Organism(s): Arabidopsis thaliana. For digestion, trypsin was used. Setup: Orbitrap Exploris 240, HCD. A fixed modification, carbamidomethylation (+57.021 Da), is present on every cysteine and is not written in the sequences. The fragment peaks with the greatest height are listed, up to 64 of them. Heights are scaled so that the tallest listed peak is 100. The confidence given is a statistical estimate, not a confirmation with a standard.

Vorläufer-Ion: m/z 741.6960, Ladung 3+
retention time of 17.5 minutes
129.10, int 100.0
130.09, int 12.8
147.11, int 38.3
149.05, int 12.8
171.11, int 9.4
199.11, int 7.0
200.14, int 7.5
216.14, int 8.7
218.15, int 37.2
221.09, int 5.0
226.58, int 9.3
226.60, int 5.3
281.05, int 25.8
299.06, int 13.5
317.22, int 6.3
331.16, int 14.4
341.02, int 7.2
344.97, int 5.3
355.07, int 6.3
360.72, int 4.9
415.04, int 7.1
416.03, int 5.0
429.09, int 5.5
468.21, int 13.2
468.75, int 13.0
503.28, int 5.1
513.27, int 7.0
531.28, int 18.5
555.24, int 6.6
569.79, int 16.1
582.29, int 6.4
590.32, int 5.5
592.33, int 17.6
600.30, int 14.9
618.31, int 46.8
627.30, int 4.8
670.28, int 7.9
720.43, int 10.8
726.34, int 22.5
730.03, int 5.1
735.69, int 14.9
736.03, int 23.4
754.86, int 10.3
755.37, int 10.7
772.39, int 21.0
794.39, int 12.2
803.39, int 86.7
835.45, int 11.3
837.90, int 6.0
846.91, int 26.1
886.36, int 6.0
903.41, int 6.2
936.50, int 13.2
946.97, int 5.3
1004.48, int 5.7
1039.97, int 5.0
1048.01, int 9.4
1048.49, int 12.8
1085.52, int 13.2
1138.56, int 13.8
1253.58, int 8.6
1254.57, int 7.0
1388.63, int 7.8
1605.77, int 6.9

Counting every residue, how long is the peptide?
Peptide length = 22 residues.

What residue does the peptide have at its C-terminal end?
Lysine (K).

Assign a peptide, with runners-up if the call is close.
KSDSLSPGPTDSDTDKSSTVAK
ID confidence: 99%
Other contenders: none

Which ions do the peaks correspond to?
129.10 y1-H2O, 130.09 y1-NH3, 147.11 y1, 171.11 internal VA, 199.11 b2-NH3, 200.14 y2-H2O, 216.14 b2, 218.15 y2, 317.22 y3, 331.16 b3, 360.72 y7²⁺, 468.21 internal PGPTD, 468.75 y9²⁺, 503.28 a5, 513.27 b5-H2O, 531.28 b5, 555.24 internal PGPTDS, 569.79 y11²⁺, 590.32 a6, 592.33 y6, 600.30 b6-H2O, 618.31 b6, 627.30 y12²⁺, 720.43 y7, 726.34 y14²⁺, 735.69 p-H2O³⁺, 736.03 p-NH3³⁺, 754.86 y15²⁺, 755.37 b8-NH3, 772.39 b8, 794.39 y16-H2O²⁺, 803.39 y16²⁺, 835.45 y8, 837.90 y17-H2O²⁺, 846.91 y17²⁺, 903.41 b18²⁺, 936.50 y9, 946.97 y19²⁺, 1004.48 y20²⁺, 1048.01 y21²⁺, 1085.52 b11, 1138.56 y11, 1253.58 y12, 1388.63 b14, 1605.77 y16

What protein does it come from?
Protein TIC 62, chloroplastic (TIC62, Q8H0U5), residues 469 to 490 (other genes whose proteins hold it: 4).

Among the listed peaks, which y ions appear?
y1, y2, y3, y6, y7, y8, y9, y11, y12, y14, y15, y16, y17, y19, y20 and y21.

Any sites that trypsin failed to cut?
n = 2; after K1 and K16.